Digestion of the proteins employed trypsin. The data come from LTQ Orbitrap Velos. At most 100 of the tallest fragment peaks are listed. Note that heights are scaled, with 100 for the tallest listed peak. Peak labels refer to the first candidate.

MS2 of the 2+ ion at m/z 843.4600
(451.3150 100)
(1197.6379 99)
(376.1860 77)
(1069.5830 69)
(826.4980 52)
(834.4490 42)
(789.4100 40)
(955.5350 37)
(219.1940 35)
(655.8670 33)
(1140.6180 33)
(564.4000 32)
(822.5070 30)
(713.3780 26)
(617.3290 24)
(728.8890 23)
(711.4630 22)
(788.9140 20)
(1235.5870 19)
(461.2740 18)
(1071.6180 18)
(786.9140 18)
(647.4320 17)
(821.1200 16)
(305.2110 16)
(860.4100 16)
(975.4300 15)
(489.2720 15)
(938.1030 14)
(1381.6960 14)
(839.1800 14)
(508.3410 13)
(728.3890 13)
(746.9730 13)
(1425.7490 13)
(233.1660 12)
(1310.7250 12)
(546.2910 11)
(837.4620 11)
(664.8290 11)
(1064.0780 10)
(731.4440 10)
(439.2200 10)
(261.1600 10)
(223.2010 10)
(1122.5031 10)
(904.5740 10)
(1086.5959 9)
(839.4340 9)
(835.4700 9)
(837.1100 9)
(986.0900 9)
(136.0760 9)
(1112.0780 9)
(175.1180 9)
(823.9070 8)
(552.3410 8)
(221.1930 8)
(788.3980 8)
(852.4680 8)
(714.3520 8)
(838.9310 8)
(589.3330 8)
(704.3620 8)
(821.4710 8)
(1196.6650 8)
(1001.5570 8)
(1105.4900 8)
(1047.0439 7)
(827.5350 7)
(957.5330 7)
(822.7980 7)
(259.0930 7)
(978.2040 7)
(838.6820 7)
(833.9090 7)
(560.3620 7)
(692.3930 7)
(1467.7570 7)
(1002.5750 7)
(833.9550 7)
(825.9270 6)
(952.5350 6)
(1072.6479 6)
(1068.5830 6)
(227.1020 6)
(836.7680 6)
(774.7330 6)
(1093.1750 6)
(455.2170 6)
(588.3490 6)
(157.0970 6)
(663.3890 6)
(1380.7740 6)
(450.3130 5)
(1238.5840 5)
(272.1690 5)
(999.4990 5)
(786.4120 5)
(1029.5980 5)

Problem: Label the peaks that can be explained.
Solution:
ion	m/z
y1	451.32
y2	564.40
y3	711.46
y4	826.50
y5	955.54
y6	1069.58
y7	1140.62
y8	1197.64
y9	1310.73
y9^2	655.87
y10	1425.75
y10^2	713.38
y11^2	786.91
b2	261.16
b3	376.19
b4	489.27
b5	546.29
b6	617.33
b8	860.41
b9	975.43
b10	1122.50
b11	1235.59
y10-18^2	704.36
b7-17	714.35
b10-17	1105.49
a2	233.17
a4	461.27
a6	589.33
precursor-18^2	834.45
tag ion	305.21

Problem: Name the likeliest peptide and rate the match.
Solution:
1) LFDLGANEDFIK(+304.21) - 99%

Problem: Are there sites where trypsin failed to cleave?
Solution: It has none.